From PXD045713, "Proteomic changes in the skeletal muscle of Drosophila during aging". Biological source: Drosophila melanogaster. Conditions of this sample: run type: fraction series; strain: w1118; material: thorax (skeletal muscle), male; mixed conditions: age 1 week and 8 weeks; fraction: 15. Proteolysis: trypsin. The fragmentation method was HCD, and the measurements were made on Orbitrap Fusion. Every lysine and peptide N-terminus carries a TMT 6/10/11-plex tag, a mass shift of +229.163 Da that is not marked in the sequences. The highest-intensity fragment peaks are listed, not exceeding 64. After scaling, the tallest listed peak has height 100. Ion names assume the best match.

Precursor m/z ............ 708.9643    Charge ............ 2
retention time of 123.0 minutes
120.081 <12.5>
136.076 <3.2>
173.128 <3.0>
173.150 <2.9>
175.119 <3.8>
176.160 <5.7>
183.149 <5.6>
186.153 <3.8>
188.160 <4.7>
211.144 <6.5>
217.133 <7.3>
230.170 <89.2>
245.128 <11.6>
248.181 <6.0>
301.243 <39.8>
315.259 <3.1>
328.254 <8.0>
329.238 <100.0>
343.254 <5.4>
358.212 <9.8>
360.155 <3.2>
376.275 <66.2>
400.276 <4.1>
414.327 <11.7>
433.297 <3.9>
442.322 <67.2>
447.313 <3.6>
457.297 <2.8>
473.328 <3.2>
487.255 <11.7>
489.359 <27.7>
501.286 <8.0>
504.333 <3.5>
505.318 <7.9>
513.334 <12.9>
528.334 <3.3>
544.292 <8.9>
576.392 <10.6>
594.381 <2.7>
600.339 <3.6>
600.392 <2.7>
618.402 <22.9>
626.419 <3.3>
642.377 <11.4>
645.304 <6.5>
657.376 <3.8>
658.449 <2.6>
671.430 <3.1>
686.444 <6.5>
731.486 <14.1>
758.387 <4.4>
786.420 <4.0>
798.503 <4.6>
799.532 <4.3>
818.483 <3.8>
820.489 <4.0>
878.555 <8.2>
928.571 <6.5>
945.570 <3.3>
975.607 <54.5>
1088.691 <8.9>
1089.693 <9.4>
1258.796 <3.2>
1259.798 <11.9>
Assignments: 120.081 (immonium F), 183.149 (internal IP-CO), 211.144 (internal IP), 217.133 (internal PF-CO), 230.170 (cleaved tag), 245.128 (internal PF), 301.243 (a1+), 329.238 (b1+), 358.212 (internal IPF), 376.275 (y1+), 414.327 (a2+), 442.322 (b2+), 487.255 (internal PFIE), 489.359 (y2+), 600.339 (internal PFIEI), 600.392 (y3-H2O+), 618.402 (y3+), 658.449 (a4+), 686.444 (b4+), 731.486 (y4+), 799.532 (b5+), 878.555 (y5+), 928.571 (b6+), 975.607 (y6+), 1088.691 (y7+), 1089.693 (y7+ isotope)
Putative peptide: VIPFIEIK
Estimated confidence: very strong, 99%
Chemical formula: C64[13C]8H119N11[15N]2O15 | Theoretical neutral mass: 1415.9158 Da | Error: -1.2 ppm | Share of listed intensity explained: 76% | Bond coverage: 7 of 7 | From protein: MYND-type zinc finger-containing chromatin reader Zmynd8 (Zmynd8, Q7KRS9) | Protein positions: 911-918 | Observed mass: 1415.914 Da | Order taken from the database: none